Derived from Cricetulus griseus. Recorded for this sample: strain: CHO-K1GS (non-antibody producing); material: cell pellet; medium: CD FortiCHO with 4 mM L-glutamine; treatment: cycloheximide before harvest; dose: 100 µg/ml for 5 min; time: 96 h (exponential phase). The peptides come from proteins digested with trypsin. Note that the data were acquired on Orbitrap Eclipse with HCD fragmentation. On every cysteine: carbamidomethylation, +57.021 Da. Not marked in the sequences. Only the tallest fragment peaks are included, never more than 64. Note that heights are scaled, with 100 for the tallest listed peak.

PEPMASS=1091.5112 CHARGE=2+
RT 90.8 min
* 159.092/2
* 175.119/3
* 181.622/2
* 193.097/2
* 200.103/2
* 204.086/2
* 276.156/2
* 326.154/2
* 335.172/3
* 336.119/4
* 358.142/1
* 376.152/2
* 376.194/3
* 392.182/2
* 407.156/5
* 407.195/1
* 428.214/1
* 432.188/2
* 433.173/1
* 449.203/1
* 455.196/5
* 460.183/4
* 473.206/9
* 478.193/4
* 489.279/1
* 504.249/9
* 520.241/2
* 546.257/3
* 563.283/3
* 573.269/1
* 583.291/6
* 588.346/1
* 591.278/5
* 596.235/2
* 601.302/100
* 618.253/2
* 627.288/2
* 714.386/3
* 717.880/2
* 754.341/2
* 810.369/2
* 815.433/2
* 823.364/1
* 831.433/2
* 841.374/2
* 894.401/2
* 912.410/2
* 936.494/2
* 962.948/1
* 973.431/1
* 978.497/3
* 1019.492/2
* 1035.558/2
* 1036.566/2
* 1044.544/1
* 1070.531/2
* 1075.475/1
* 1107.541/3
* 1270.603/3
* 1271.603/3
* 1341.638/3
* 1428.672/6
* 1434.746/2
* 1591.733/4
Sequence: AAGYDLYSAYEYTIPPMEK
Confidence: confident
Alternative assignments: nothing close
Formula: C101H144N20O32S; Precursor mass error: +4.7 ppm; Share of listed intensity explained: 75%; Order not fixed by the main ion series: A1-G3, Y4-D5, E18-K19
Assignments:
b3: 200.103
y2: 276.156
internal-PPM: 326.154
internal-GYD: 336.119
internal-PME: 358.142
internal-YDL: 392.182
internal-AGYD: 407.156
y3: 407.195
internal-GYDL: 449.203
internal-PPME: 455.196
b5-H2O: 460.183
b5: 478.193
y4: 504.249
a6: 563.283
b6-H2O: 573.269
y5-H2O: 583.291
b6: 591.278
y5: 601.302
y10-NH3^2+: 627.288
y6: 714.386
b7: 754.341
y7: 815.433
b8-H2O: 823.364
b8: 841.374
b9-H2O: 894.401
b9: 912.410
y8: 978.497
b10: 1075.475
y9: 1107.541
y10: 1270.603
y10 13C: 1271.603
y11: 1341.638
y12: 1428.672
y13: 1591.733